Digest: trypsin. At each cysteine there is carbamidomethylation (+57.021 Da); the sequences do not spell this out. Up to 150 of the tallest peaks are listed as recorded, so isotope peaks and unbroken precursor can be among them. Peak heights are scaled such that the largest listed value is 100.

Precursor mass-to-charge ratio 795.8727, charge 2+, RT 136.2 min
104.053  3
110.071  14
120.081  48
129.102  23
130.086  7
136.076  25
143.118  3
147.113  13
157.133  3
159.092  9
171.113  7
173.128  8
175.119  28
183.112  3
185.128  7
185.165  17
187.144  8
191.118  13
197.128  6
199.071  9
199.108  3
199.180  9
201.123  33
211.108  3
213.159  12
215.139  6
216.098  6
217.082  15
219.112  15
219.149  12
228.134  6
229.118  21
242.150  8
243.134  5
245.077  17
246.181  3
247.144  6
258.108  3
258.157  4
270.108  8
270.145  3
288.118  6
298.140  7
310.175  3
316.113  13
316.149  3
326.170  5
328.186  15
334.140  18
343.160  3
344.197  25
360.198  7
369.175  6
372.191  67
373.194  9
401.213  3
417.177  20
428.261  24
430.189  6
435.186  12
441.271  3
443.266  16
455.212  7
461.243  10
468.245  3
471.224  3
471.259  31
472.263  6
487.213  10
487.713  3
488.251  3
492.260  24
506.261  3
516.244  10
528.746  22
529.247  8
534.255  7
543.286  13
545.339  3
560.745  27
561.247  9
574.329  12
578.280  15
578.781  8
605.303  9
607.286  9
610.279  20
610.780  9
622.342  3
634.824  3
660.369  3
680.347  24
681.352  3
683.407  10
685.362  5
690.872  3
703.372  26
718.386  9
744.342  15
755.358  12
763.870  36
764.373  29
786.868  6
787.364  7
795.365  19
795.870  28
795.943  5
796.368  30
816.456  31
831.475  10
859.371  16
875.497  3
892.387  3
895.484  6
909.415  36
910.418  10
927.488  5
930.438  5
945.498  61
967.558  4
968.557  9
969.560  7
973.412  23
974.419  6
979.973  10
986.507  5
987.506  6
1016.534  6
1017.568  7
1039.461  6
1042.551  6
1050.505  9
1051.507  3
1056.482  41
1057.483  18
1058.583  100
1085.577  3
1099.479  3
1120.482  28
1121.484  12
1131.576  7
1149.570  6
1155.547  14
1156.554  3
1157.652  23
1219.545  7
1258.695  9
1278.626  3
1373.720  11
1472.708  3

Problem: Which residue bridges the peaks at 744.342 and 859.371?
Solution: Subtraction gives 115.029, which matches the residue mass of aspartate (D) (115.027).

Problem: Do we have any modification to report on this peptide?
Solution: Yes, modified as follows: cyclisation to pyroglutamate on the N-terminus and oxidation on M12.

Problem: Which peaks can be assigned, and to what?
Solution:
y1	175.119
y4	492.260
y5	607.286
y6	744.342
y7	859.371
y7^2	430.189
y8	973.412
y8^2	487.213
y9	1120.482
y9^2	560.745
y10	1219.545
y10^2	610.279
b3	372.191
b4	471.259
b9	1099.479
y2-CH4SO	258.157
y4-CH4SO	428.261
y5-CH4SO	543.286
y6-CH4SO	680.347
y8-CH4SO	909.415
y8-CH4SO^2	455.212
y9-CH4SO	1056.482
y9-CH4SO^2	528.746
y10-CH4SO	1155.547
y10-CH4SO^2	578.280
a3	344.197
a4	443.266
precursor-CH4SO^2	763.870
precursor-H2O^2	786.868
precursor-NH3^2	787.364
precursor^2	795.870
imm M	104.053
imm H	110.071
imm F	120.081
b3 M+1	373.194
b4 M+1	472.263
y8^2 M+1	487.713
y9-CH4SO^2 M+1	529.247
y9^2 M+1	561.247
y10-CH4SO^2 M+1	578.781
y10^2 M+1	610.780
y6-CH4SO M+1	681.352
precursor-CH4SO^2 M+1	764.373
precursor^2 M+1	796.368
y8-CH4SO M+1	910.418
y8 M+1	974.419
y9-CH4SO M+1	1057.483
y9 M+1	1121.484
y10-CH4SO M+1	1156.554

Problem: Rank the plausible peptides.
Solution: (pyro)-QFIVFNDHDGLM(ox)R
Estimated confidence: 0.99
Lower-ranked matches: none